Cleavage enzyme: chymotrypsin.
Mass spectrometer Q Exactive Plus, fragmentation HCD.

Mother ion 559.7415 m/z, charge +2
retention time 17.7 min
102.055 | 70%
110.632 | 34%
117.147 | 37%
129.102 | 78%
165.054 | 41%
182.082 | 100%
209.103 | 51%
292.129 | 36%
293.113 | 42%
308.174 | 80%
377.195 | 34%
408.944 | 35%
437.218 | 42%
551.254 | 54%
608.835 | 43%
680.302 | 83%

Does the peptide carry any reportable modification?
Modifications to report: none.

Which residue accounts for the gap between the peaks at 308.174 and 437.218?
Gap of 129.044 observed, consistent with residue mass 129.043 for glutamate (E).

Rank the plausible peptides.
1. AHVENEEQY, confident, 99%

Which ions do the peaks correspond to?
[(102.055, "imm(E)"), (182.082, "y(1)"), (209.103, "b(2)"), (292.129, "y(2)-H2O"), (293.113, "y(2)-NH3"), (308.174, "b(3)"), (437.218, "b(4)"), (551.254, "b(5)"), (680.302, "b(6)")]

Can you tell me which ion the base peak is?
m/z 182.082 is due to y(1), that is, the last residue (Y), charge 1+.

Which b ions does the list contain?
b2, b3, b4, b5 and b6.

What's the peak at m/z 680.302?
The ion b(6) gives the peak at m/z 680.302; it corresponds to the first 6 residues (AHVENE), charge 1+.